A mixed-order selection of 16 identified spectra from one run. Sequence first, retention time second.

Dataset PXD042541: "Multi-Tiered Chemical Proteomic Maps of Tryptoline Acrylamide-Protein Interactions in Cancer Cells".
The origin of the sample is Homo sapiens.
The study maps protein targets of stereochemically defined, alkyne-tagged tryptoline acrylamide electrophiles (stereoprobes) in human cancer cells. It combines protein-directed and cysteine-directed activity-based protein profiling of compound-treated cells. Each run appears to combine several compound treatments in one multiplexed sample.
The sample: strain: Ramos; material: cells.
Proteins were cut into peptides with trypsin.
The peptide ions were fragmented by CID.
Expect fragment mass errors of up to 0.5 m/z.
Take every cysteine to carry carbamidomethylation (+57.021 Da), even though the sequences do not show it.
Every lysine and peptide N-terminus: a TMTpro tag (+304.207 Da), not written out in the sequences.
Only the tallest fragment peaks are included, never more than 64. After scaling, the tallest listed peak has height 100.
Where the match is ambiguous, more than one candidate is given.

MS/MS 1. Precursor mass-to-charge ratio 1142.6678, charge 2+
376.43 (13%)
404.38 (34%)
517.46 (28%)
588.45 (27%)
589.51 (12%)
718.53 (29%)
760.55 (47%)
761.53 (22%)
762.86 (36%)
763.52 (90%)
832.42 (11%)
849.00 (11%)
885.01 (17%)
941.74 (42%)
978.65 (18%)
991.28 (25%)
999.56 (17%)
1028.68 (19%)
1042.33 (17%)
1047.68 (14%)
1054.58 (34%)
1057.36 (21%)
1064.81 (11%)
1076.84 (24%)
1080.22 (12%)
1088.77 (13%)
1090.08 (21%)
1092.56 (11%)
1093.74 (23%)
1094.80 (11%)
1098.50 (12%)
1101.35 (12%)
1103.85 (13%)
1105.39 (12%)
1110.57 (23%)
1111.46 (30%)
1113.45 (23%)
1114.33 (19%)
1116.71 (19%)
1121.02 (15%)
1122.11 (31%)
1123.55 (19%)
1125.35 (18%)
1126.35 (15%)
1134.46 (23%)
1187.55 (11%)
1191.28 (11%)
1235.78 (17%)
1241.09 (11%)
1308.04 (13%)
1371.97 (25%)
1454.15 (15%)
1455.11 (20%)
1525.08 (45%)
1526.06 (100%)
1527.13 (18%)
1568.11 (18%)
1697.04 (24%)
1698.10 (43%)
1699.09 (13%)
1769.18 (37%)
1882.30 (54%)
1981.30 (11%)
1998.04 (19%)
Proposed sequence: VLAGDKNFITAEELR - 99%
Explained peaks:
a1: 376.43
b1: 404.38
b2: 517.46
b3: 588.45
b3 isotope: 589.51
y6: 718.53
b5: 760.55
b5 isotope: 761.53
y10++: 762.86
y12++: 849.00
y8: 978.65
y9: 1092.56
y10: 1525.08
y12: 1697.04
RT: 89.6 min

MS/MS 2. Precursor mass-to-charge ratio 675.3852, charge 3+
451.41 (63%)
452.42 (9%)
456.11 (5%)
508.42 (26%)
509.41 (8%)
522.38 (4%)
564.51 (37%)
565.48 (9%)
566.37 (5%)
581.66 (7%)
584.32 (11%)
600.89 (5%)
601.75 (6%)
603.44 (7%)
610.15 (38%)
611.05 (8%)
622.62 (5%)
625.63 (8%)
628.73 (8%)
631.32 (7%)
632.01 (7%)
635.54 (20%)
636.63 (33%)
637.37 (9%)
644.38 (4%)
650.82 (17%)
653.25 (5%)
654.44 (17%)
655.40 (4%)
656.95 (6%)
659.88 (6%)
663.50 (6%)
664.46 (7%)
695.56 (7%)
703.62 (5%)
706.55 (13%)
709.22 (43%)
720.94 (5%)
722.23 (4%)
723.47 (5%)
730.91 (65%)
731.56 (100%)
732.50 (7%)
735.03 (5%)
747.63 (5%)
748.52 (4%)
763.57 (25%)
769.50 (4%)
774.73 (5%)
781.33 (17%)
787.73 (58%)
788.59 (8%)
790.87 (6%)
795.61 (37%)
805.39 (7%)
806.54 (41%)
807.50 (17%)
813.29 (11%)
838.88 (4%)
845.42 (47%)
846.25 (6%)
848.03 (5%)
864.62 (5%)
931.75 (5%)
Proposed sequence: ADALMPQETQALK - 99%
Explained peaks:
y1: 451.41
y2: 564.51
y2 isotope: 565.48
y8++: 610.15
y3: 635.54
b11++: 730.91
y4: 763.57
b12++: 787.73
b5: 806.54
b5 isotope: 807.50
y5: 864.62
RT: 78.1 min

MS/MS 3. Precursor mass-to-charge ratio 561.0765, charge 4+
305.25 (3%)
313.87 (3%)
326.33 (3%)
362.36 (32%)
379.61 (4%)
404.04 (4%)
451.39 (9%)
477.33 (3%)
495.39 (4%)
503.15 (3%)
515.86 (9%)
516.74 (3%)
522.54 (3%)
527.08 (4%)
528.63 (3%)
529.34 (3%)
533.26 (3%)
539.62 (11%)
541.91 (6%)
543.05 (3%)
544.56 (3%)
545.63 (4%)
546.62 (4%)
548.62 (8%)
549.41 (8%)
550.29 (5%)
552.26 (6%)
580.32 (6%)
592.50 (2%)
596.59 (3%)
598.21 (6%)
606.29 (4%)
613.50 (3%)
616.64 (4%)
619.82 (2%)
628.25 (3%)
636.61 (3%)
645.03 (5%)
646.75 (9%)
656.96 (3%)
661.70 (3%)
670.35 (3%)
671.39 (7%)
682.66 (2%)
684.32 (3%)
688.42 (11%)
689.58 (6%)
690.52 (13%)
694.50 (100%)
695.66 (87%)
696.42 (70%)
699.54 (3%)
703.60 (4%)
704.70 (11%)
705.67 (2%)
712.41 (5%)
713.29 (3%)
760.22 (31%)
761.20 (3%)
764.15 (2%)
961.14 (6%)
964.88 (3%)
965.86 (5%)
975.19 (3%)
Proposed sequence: RFDTEEEFKK - 95%
Explained peaks:
b3++: 362.36
y1: 451.39
y3++: 515.86
y7++: 760.22
RT: 37.3 min

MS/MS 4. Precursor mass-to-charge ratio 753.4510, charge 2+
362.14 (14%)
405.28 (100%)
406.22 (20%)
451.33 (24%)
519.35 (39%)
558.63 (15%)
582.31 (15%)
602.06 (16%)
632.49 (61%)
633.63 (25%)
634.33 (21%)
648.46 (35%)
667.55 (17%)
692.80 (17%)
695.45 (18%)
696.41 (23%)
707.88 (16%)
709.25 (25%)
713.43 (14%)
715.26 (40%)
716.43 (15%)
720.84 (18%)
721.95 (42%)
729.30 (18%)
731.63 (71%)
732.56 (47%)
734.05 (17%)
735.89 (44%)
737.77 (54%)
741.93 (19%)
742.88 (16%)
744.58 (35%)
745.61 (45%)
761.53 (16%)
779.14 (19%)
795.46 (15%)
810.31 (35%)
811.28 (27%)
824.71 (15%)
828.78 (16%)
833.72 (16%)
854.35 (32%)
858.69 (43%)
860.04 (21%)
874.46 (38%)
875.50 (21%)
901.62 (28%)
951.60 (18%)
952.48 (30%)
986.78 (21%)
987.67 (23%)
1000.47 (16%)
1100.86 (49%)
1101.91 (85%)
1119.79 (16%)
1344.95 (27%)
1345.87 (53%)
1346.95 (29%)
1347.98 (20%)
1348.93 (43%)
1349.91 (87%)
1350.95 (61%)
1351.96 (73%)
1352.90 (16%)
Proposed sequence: TLLLLQDTER - 99%
Explained peaks:
y3: 405.28
b2: 519.35
b3: 632.49
b3 isotope: 633.63
y5: 648.46
p-H2O++: 744.58
b4: 745.61
y6: 761.53
b5: 858.69
y7: 874.46
y7 isotope: 875.50
b6: 986.78
y8: 987.67
y9: 1100.86
b7: 1101.91
RT: 88.0 min

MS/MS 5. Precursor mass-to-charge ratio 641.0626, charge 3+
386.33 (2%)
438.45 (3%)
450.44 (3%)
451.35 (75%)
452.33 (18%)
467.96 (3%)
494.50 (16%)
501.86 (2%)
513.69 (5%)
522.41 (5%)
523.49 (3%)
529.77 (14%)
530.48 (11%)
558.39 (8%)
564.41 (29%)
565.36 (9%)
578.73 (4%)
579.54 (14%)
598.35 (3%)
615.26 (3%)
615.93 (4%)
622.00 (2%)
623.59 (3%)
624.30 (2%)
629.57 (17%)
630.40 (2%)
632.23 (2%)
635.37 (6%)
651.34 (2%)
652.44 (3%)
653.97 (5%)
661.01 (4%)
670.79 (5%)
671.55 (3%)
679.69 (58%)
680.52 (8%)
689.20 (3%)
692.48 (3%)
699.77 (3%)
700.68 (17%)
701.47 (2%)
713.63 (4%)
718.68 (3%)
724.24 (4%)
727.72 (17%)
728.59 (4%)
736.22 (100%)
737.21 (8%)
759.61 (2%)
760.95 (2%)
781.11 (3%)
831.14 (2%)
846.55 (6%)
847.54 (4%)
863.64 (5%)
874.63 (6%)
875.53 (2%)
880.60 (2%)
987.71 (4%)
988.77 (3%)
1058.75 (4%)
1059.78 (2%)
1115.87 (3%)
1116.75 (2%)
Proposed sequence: LEVLDLAGNQLK - 99%
Explained peaks:
y1: 451.35
y1 isotope: 452.33
y6++: 467.96
b6++: 494.50
b7++: 529.77
y2: 564.41
y2 isotope: 565.36
y9-H2O++: 629.57
b10++: 679.69
y3: 692.48
b11++: 736.22
b4: 759.61
y5: 863.64
b5: 874.63
b5 isotope: 875.53
b6: 987.71
b6 isotope: 988.77
b7: 1058.75
b7 isotope: 1059.78
b8: 1115.87
b8 isotope: 1116.75
RT: 126.6 min

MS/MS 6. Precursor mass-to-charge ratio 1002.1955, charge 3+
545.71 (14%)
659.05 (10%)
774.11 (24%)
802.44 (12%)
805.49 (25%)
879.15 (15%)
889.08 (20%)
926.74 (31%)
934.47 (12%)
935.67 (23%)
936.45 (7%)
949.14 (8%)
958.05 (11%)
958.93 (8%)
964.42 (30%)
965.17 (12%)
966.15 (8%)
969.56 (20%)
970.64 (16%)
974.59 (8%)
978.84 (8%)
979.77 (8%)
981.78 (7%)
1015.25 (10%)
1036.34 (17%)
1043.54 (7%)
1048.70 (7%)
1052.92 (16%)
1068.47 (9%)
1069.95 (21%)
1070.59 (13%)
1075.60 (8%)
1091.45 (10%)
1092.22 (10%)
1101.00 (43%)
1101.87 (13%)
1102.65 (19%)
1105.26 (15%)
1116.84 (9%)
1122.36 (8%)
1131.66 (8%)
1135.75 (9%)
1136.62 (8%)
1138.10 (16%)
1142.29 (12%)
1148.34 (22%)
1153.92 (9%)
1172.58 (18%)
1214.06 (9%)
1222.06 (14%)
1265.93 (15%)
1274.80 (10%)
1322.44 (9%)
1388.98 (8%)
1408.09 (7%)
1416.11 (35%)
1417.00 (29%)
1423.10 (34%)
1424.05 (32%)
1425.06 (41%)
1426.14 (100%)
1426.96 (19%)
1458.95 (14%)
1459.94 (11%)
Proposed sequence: GLSGGEERPETEPLLSFVASVSPADR - 99%
Explained peaks:
b10++: 659.05
b12++: 774.11
y8: 802.44
b6: 805.49
b14++: 879.15
b15-H2O++: 926.74
b7: 934.47
b15++: 935.67
y18-H2O++: 949.14
y18++: 958.05
y19++: 1036.34
b17-H2O++: 1043.54
y10: 1048.70
b17++: 1052.92
y20++: 1101.00
y11: 1135.75
b19++: 1138.10
y24++ or b22-NH3++: 1265.93
y25++: 1322.44
b25++: 1416.11
y14: 1458.95
y14 isotope: 1459.94
RT: 124.5 min

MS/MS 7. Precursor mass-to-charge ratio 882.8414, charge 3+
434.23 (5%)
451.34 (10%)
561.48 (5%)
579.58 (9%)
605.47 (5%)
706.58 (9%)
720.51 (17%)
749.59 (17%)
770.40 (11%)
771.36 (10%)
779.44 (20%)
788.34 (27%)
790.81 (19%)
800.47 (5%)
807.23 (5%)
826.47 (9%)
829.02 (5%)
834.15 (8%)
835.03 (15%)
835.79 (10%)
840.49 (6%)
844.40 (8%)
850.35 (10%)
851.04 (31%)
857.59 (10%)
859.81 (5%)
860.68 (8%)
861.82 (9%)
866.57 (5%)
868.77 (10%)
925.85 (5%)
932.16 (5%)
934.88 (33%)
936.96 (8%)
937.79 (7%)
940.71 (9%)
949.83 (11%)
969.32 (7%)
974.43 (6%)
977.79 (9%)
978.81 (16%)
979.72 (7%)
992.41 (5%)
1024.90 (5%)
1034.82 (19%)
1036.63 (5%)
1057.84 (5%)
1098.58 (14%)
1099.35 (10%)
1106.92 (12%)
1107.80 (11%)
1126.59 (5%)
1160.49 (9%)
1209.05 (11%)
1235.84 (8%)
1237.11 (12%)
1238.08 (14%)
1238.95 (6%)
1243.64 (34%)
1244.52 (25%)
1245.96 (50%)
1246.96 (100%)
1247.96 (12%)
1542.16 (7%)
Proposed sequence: EVMDSLKQETQGLQK - 99%
Explained peaks:
y1: 451.34
y2-H2O: 561.48
y2: 579.58
b7++: 706.58
y4: 749.59
b8++: 770.40
b4: 779.44
y5-NH3: 860.68
b5: 866.57
y11-H2O++: 925.85
y11++: 934.88
b11-H2O++: 940.71
b11++: 949.83
b12-H2O++: 969.32
y6: 978.81
y12++: 992.41
b13++: 1034.82
y13++: 1057.84
y8: 1235.84
RT: 80.8 min

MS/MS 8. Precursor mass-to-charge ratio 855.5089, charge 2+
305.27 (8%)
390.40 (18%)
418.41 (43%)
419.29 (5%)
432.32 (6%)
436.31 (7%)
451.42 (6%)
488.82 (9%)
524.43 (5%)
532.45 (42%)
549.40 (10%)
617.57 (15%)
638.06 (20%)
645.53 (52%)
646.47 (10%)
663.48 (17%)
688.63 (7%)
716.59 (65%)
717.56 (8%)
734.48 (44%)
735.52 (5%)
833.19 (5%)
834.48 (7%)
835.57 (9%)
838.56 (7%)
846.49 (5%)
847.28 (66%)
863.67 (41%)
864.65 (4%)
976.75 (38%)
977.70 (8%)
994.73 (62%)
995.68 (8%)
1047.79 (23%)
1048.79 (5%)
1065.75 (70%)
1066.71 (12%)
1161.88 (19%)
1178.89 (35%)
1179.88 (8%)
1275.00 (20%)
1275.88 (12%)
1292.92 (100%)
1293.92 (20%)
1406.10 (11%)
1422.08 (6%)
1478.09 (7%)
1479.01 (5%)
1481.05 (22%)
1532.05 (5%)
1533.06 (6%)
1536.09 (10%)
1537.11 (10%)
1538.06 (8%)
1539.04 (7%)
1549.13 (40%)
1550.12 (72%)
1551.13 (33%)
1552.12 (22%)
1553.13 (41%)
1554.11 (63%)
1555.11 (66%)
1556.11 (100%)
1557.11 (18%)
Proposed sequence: LNLAFIANLFNR - 99%
Explained peaks:
a1: 390.40
b1: 418.41
y3: 436.31
b2: 532.45
y4: 549.40
a3: 617.57
b3: 645.53
y5: 663.48
a4: 688.63
b4: 716.59
b4 isotope: 717.56
y6: 734.48
y6 isotope: 735.52
a5: 835.57
b5: 863.67
b5 isotope: 864.65
b6: 976.75
y8: 994.73
y8 isotope: 995.68
b7: 1047.79
b7 isotope: 1048.79
y9: 1065.75
y9 isotope: 1066.71
b8: 1161.88
y10: 1178.89
y10 isotope: 1179.88
b9: 1275.00
b9 isotope: 1275.88
y11: 1292.92
y11 isotope: 1293.92
b10: 1422.08
b11: 1536.09
b11 isotope: 1537.11
RT: 175.2 min

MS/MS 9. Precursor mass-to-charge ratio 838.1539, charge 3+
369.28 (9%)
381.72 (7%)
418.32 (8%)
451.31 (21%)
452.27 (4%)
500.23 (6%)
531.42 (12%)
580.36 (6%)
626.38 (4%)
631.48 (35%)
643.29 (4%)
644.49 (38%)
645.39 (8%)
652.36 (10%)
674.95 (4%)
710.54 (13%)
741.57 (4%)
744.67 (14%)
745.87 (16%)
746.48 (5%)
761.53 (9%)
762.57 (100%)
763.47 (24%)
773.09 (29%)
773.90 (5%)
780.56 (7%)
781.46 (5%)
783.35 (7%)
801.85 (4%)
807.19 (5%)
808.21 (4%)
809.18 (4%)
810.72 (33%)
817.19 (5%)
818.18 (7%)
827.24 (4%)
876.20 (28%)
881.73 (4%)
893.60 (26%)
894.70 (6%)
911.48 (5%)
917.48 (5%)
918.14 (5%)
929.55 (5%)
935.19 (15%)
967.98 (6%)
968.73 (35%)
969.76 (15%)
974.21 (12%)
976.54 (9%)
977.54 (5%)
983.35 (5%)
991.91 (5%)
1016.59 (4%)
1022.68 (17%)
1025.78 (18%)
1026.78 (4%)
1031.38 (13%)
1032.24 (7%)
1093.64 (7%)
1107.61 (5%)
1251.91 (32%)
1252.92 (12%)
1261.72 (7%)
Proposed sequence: IILPVQGPEPAAEMPDVK - 99%
Explained peaks:
b1: 418.32
y1: 451.31
y1 isotope: 452.27
b2: 531.42
y9++: 631.48
b3: 644.49
b3 isotope: 645.39
b10++: 674.95
b11++: 710.54
b4: 741.57
y11++: 744.67
b12++: 745.87
y4: 762.57
y4 isotope: 763.47
y12++: 773.09
b13++: 810.72
b14++: 876.20
y5: 893.60
y5 isotope: 894.70
y15++: 935.19
b6: 968.73
b6 isotope: 969.76
y6: 1022.68
b7: 1025.78
b7 isotope: 1026.78
y7: 1093.64
b9: 1251.91
b9 isotope: 1252.92
y9: 1261.72
RT: 132.5 min

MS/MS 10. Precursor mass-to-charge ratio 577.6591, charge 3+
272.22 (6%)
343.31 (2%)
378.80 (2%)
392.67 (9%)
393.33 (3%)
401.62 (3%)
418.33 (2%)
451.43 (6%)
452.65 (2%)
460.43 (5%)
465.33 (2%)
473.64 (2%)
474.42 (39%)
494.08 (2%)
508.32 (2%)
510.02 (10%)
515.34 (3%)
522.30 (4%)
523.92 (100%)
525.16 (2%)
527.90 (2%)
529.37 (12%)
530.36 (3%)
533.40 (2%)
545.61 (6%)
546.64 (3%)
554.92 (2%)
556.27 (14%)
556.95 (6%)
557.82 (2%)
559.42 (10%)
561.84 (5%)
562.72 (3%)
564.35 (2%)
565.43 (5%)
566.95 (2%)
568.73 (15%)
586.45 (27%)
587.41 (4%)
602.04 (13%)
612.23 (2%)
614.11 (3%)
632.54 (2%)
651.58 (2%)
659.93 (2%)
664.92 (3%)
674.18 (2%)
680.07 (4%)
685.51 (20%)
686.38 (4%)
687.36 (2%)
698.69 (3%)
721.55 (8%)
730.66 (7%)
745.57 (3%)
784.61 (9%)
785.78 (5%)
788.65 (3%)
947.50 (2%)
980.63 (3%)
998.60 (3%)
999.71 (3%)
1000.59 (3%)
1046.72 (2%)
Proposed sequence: HGGDLYVVGGSIPR - 99%
Explained peaks:
y2: 272.22
y8++ or b5++: 392.67
y9++ or b6++: 474.42
b7++: 523.92
y5: 529.37
y5 isotope: 530.36
b3: 556.27
y6: 586.45
y6 isotope: 587.41
b9++: 602.04
y7: 685.51
y7 isotope: 686.38
b12++: 730.66
y8 or b5: 784.61
b7: 1046.72
RT: 40.8 min

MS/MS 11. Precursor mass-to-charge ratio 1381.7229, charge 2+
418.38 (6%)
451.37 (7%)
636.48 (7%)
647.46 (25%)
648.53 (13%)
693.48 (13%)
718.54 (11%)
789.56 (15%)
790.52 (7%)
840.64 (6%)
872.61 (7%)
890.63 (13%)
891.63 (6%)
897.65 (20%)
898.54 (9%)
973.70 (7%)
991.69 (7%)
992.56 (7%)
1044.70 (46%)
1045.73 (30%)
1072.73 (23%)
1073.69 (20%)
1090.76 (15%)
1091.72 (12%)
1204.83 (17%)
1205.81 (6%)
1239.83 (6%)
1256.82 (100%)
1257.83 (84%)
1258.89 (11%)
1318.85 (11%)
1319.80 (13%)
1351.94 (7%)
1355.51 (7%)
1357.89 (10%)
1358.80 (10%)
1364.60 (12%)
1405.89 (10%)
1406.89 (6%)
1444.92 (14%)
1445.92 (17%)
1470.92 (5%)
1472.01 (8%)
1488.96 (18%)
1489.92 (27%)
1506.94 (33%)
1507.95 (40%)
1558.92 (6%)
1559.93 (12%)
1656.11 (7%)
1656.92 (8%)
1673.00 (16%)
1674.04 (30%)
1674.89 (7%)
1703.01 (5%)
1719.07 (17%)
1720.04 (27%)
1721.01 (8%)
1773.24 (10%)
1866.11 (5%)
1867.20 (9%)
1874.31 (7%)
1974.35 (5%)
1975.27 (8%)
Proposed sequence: IGGDAATTVNNSTPDFGFGGQK - 99%
Explained peaks:
b1: 418.38
y1: 451.37
y3: 636.48
b4: 647.46
b4 isotope: 648.53
y4: 693.48
b5: 718.54
b6: 789.56
b6 isotope: 790.52
y5: 840.64
b7-H2O: 872.61
b7: 890.63
b7 isotope: 891.63
y6: 897.65
y6 isotope: 898.54
b8-H2O: 973.70
b8: 991.69
y7: 1044.70
y7 isotope: 1045.73
b9-H2O: 1072.73
b9: 1090.76
b9 isotope: 1091.72
b10: 1204.83
b10 isotope: 1205.81
y9-NH3: 1239.83
y9: 1256.82
y9 isotope: 1257.83
b11: 1318.85
y10: 1357.89
y10 isotope: 1358.80
b12: 1405.89
b12 isotope: 1406.89
y11: 1444.92
b13-H2O: 1488.96
b13-NH3: 1489.92
b13: 1506.94
y12: 1558.92
y13: 1673.00
b15: 1719.07
b16: 1866.11
RT: 94.0 min

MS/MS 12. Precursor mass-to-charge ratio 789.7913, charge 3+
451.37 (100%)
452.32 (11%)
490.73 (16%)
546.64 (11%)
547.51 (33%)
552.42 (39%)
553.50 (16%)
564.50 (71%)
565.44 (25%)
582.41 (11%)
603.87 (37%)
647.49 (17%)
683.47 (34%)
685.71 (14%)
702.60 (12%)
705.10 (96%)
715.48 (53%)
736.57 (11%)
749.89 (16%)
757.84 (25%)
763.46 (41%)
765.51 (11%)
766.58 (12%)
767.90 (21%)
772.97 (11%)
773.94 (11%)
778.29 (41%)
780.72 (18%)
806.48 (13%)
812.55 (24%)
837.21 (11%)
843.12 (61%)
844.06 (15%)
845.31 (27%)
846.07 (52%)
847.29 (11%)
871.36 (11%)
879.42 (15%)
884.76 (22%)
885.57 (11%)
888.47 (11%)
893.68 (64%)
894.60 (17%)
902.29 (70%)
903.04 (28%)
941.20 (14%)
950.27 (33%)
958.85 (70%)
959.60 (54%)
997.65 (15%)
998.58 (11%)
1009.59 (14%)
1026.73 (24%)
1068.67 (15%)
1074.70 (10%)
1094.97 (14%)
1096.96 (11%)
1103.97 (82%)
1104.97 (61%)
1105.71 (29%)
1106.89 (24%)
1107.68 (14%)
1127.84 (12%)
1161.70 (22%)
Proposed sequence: KNEILSDFETMK - 99%
Explained peaks:
y1: 451.37
y1 isotope: 452.32
b4++: 547.51
y2-H2O: 564.50
y2-H2O isotope: 565.44
y2: 582.41
b5++: 603.87
b6++: 647.49
y3: 683.47
b7++: 705.10
b8++: 778.29
y4: 812.55
b9++: 843.12
b10++: 893.68
y5: 959.60
y6: 1074.70
y7: 1161.70
RT: 97.2 min

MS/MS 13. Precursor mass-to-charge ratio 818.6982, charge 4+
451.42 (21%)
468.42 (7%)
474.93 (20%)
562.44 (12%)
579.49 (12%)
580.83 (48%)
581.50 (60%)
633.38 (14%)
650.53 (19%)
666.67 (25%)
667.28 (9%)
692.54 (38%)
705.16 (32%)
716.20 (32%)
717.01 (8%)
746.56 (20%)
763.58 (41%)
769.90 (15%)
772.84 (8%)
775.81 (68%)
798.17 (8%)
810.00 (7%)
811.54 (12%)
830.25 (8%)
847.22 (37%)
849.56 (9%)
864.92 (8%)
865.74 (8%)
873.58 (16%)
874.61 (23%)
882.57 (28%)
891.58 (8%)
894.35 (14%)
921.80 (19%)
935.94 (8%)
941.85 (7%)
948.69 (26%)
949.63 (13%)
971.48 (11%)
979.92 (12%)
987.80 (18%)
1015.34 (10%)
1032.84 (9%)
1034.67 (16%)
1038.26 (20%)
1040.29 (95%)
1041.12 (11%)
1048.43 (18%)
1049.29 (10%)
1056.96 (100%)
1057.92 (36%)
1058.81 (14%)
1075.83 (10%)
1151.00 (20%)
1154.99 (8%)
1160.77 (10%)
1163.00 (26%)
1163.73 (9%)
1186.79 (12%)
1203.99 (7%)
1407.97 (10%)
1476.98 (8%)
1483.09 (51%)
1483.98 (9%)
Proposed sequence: YLTEHPDPNNENIVGYNNKK - 99%
Explained peaks:
y1: 451.42
b1: 468.42
b5++: 474.93
b7++: 580.83
b2: 581.50
y6++ or y12-H2O+++: 666.67
y13+++: 705.16
y7++: 716.20
y8++: 772.84
y15+++: 775.81
b4: 811.54
y10++: 894.35
b13++: 921.80
b5: 948.69
b5 isotope: 949.63
b14++: 971.48
y13++: 1056.96
b7: 1160.77
y15++: 1163.00
RT: 50.6 min

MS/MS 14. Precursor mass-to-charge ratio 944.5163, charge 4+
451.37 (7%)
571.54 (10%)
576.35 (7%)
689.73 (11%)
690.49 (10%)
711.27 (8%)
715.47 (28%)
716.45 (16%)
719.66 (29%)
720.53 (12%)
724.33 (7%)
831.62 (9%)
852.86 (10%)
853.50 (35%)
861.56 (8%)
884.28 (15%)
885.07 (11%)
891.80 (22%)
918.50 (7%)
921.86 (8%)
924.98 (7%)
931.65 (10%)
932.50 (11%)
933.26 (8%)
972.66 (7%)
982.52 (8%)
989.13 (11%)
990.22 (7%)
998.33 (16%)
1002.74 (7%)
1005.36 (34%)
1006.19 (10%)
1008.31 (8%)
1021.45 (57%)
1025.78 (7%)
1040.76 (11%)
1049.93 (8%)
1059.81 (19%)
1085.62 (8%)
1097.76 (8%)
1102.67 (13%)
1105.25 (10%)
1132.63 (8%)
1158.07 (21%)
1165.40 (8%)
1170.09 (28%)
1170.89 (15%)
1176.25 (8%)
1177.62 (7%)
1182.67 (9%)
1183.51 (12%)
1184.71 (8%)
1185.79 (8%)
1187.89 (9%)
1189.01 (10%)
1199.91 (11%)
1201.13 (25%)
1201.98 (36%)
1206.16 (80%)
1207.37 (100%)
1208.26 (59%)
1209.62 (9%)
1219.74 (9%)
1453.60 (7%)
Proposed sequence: SALIAALCDKDVETLEAPEGRPDSGVPSLR - 99%
Explained peaks:
y5: 571.54
b3: 576.35
y7: 715.47
y7 isotope: 716.45
y14++: 719.66
b6: 831.62
b11++: 884.28
y24+++ or b22+++: 982.52
b13++: 998.33
y19++: 1005.36
b15++ or y28+++: 1105.25
b16++: 1170.09
b29+++: 1201.13
b9: 1219.74
RT: 119.8 min

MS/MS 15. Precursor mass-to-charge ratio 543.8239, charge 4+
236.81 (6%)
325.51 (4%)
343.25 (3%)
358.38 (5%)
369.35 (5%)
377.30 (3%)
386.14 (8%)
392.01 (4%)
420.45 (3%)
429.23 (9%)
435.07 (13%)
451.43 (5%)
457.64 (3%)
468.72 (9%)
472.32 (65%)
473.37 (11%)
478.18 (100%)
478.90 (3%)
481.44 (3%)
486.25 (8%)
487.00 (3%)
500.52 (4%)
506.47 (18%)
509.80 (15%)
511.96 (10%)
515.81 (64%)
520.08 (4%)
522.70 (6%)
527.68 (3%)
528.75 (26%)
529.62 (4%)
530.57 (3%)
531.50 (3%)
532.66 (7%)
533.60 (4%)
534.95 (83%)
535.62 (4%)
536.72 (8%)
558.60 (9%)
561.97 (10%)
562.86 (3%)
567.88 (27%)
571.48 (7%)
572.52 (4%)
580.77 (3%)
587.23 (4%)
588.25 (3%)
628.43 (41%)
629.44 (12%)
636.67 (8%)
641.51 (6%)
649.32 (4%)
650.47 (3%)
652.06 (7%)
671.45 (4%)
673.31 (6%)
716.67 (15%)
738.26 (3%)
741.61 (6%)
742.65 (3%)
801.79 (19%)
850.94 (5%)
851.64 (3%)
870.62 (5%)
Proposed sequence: KPHTTEEIGVPISR - 99%
Explained peaks:
y4: 472.32
y4 isotope: 473.37
b7+++: 478.18
b8+++: 515.81
b9+++: 534.95
b10+++: 567.88
y5: 571.48
y5 isotope: 572.52
y6: 628.43
y6 isotope: 629.44
b7++: 716.67
y7: 741.61
y7 isotope: 742.65
b9++: 801.79
y8: 870.62
RT: 32.8 min

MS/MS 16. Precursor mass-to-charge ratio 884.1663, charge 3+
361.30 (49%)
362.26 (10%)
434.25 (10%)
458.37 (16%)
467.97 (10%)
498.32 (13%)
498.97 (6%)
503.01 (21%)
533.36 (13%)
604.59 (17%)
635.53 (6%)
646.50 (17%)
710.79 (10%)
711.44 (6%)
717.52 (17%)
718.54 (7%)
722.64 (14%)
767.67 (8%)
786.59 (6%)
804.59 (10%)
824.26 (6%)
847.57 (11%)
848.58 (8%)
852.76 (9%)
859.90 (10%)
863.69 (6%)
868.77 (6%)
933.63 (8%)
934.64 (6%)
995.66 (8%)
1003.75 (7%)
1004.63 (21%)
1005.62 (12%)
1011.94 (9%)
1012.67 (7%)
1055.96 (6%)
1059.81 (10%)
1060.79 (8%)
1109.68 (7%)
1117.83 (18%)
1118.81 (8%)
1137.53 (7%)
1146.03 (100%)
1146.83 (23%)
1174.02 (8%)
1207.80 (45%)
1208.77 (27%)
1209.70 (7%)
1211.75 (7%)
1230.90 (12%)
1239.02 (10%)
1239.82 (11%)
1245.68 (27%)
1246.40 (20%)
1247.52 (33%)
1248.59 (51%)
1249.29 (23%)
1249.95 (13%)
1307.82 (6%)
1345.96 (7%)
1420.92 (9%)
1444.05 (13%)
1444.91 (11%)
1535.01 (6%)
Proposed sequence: EVLASEAILNVPDKSDWR - 99%
Explained peaks:
y2: 361.30
y2 isotope: 362.26
b1: 434.25
y3-H2O or b6-H2O++: 458.37
y5++: 498.32
b7++: 503.01
b2: 533.36
y7++: 604.59
b3: 646.50
y9++: 710.79
b4: 717.52
b4 isotope: 718.54
b11++: 722.64
y10++: 767.67
b5-H2O: 786.59
b5: 804.59
y11++: 824.26
y12++: 859.90
b6: 933.63
y5: 995.66
b7: 1004.63
b7 isotope: 1005.62
y16++: 1059.81
b8: 1117.83
b8 isotope: 1118.81
b16++: 1146.03
y7: 1207.80
y7 isotope: 1208.77
b9: 1230.90
b17++: 1239.02
y9: 1420.92
b11: 1444.05
b11 isotope: 1444.91
RT: 110.1 min